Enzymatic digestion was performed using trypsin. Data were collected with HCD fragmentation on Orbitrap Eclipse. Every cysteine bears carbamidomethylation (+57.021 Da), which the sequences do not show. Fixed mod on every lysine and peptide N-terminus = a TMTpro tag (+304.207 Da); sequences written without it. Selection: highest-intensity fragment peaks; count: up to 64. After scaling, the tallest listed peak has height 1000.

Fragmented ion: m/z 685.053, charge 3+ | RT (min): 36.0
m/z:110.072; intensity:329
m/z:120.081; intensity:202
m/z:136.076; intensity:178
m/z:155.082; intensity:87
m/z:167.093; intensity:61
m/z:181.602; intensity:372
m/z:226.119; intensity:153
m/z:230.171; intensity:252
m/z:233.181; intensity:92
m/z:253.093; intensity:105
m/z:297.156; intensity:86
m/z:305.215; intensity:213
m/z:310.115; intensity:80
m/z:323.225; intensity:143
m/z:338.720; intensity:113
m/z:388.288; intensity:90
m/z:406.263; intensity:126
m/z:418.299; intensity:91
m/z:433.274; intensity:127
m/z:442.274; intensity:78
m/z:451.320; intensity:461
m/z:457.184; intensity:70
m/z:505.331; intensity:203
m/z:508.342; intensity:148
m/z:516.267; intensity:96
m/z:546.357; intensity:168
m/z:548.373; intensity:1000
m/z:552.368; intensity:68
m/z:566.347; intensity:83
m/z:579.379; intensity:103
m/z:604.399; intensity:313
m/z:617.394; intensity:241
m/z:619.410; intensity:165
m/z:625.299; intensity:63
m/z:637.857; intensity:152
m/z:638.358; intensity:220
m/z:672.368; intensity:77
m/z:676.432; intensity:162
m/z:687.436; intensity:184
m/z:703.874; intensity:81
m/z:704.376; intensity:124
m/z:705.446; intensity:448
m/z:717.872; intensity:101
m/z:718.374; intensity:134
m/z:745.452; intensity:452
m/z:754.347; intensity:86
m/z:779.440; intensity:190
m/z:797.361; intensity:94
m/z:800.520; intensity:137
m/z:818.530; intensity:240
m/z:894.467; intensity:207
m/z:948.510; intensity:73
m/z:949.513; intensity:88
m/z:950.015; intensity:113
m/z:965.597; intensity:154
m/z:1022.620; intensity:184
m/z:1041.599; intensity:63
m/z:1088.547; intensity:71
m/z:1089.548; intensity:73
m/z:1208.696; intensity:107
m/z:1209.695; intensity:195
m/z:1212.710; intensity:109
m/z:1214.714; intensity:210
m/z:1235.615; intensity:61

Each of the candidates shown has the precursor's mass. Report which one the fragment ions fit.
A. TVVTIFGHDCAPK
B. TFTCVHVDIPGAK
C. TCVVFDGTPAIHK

(A)
Series b and y, matched ions: 17 for A, 5 for B and 2 for C.

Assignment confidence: 99%
Fragment annotation:
* 110.072 = immonium H
* 120.081 = immonium F
* 253.093 = HD internal
* 305.215 = cleaved tag
* 310.115 = GHD internal
* 406.263 = b1
* 451.320 = y1
* 457.184 = FGHD internal
* 505.331 = b2
* 516.267 = y6 2+
* 548.373 = y2
* 604.399 = b3
* 619.410 = y3
* 637.857 = b9 2+
* 638.358 = b9 2+ 13C
* 687.436 = b4-H2O
* 705.446 = b4
* 717.872 = b10 2+
* 718.374 = b10 2+ 13C
* 779.440 = y4
* 800.520 = b5-H2O
* 818.530 = b5
* 894.467 = y5
* 965.597 = b6
* 1022.620 = b7
* 1088.547 = y7
* 1089.548 = y7 13C
* 1235.615 = y8